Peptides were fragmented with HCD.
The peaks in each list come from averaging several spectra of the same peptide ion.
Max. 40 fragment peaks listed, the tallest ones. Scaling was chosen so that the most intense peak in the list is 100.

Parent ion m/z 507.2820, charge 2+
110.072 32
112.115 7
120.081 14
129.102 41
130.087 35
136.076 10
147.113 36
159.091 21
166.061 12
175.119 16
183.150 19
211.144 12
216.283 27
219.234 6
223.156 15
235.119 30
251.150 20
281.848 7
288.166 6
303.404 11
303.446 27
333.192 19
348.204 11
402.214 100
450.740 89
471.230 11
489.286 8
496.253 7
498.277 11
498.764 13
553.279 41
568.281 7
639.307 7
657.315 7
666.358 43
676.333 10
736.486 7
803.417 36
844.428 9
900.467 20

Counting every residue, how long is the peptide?
It contains 8 residues.

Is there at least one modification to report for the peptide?
No, none.

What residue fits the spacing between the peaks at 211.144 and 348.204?
Observed 137.060, residue mass 137.059, matched to histidine (H).

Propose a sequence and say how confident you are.
- LPHIGYWK, probability 0.99

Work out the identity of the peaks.
y1 at 147.113, y2 at 333.192, y3 at 496.253, y4 at 553.279, y5 at 666.358, y6 at 803.417, y6++ at 402.214, y7 at 900.467, y7++ at 450.740, b2 at 211.144, b3 at 348.204, y1-H2O at 129.102, y1-NH3 at 130.087, a2 at 183.150, prec-H2O++ at 498.277, prec-NH3++ at 498.764, int HI-CO at 223.156, int PH at 235.119, int HI at 251.150, int HIGY at 471.230, int PHIGY at 568.281, immonium H at 110.072, immonium Y at 136.076, immonium W at 159.091

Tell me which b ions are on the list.
b2 and b3.

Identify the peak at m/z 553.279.
m/z 553.279 represents y4, namely the last 4 residues (GYWK), charge 1+.

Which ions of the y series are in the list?
y1, y2, y3, y4, y5, y6 and y7.

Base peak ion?
The m/z 402.214 peak is y6++, meaning the last 6 residues (HIGYWK), charge 2+.